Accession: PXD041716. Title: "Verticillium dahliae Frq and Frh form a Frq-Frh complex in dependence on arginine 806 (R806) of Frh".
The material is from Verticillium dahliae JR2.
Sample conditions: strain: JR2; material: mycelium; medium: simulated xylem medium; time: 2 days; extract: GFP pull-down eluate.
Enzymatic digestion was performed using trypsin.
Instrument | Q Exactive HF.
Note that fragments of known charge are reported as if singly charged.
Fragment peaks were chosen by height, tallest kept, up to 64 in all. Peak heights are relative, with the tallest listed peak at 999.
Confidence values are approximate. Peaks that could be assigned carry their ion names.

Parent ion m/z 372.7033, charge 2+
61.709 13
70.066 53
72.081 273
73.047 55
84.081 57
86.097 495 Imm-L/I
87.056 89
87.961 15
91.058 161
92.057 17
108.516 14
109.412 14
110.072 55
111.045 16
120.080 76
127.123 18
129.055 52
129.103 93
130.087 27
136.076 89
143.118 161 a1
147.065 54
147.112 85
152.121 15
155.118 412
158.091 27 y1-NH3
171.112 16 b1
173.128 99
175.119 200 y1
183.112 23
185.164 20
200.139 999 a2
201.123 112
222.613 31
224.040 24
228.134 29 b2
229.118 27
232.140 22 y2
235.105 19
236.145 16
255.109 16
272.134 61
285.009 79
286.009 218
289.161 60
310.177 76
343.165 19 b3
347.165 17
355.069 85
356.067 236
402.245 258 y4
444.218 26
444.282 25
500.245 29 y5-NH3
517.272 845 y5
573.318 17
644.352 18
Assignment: (+57.02)-LGDGLGR - 75%